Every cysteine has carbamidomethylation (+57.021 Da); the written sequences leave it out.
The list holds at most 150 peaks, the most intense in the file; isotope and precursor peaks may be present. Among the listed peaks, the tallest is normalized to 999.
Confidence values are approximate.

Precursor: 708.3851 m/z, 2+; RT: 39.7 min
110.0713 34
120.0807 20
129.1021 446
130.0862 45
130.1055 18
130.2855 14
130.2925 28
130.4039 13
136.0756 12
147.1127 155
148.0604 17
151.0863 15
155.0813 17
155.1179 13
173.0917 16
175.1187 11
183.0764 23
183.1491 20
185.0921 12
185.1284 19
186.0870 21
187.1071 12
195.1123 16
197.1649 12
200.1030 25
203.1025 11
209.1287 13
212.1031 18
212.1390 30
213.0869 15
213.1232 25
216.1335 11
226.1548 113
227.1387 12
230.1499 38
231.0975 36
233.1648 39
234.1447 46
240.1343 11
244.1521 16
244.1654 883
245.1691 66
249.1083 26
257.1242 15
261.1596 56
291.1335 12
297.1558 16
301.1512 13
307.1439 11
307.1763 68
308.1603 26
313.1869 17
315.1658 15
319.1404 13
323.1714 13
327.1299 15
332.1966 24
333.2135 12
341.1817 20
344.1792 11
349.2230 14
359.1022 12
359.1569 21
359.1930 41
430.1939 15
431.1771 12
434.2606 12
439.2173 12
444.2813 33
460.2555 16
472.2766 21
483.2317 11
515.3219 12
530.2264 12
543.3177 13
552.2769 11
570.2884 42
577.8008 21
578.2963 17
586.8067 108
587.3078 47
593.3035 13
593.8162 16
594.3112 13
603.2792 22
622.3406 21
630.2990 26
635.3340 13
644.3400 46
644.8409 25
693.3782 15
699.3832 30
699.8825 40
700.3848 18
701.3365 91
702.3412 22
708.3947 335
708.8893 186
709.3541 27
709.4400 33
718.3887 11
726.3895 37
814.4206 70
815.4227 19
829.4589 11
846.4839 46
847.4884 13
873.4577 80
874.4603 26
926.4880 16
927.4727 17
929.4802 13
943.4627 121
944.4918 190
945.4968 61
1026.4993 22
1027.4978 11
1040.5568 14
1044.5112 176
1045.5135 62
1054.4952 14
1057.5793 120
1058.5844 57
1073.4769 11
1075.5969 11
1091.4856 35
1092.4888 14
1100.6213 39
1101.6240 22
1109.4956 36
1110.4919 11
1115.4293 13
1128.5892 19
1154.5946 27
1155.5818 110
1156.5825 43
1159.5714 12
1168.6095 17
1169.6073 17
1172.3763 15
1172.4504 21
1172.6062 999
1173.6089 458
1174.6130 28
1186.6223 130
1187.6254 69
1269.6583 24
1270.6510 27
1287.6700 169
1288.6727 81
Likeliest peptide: KTEIAFRPNDPK - confident
Mods: none
Molecular formula: C63H102N18O19
Mass error: -0.9 ppm
Explained intensity: 69%
Bond coverage: 10 of 11
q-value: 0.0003
Source protein: Sodium/potassium-transporting ATPase subunit beta (ATP1B1, G3MWR4)
Protein positions: 85-96
Precursor neutral mass: 1414.756 Da
Residues whose order the peaks leave open: P8-N9
Marked peaks: 120.0807: imm(F); 129.1021: y1-H2O; 130.0862: y1-NH3; 130.1055: y1-H2O M+1; 147.1127: y1; 185.0921: int(DP-CO); 185.1284: int(IA); 203.1025: int(TE-CO); 212.1031: int(PN); 212.1390: b2-H2O; 213.0869: int(DP); 213.1232: b2-NH3; 226.1548: y2-H2O; 227.1387: y2-NH3; 230.1499: b2; 231.0975: int(TE); 244.1654: y2; 245.1691: y2 M+1; 327.1299: int(PND); 332.1966: int(IAF); 341.1817: b3-H2O; 344.1792: int(TEI); 359.1930: b3; 444.2813: a4; 472.2766: b4; 483.2317: int(RPND); 515.3219: a5; 543.3177: b5; 552.2769: y5-H2O; 570.2884: y5; 577.8008: b10-H2O++; 586.8067: b10++; 587.3078: b10++ M+1; 593.8162: y10++; 635.3340: b11++; 644.3400: y11++; 644.8409: y11++ M+1; 699.3832: precursor-H2O++; 699.8825: precursor-H2O++ M+1; 700.3848: precursor-H2O++ M+2; 726.3895: y6; 829.4589: b7-NH3; 846.4839: b7; 847.4884: b7 M+1; 873.4577: y7; 874.4603: y7 M+1; 926.4880: y8-H2O; 927.4727: y8-NH3; 944.4918: y8; 945.4968: y8 M+1; 1040.5568: b9-NH3; 1057.5793: b9; 1058.5844: b9 M+1; 1154.5946: b10-H2O; 1155.5818: b10-NH3; 1156.5825: b10-NH3 M+1; 1168.6095: y10-H2O; 1169.6073: y10-H2O M+1; 1172.6062: b10; 1173.6089: b10 M+1; 1174.6130: b10 M+2; 1186.6223: y10; 1187.6254: y10 M+1; 1269.6583: b11; 1270.6510: y11-NH3; 1287.6700: y11; 1288.6727: y11 M+1

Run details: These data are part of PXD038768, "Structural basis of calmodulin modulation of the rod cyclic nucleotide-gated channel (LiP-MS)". The sample comes from Bos taurus. Sample details: material: rod outer segment membranes. Proteolysis: trypsin. Instrument = Orbitrap Exploris 480; fragmentation = HCD.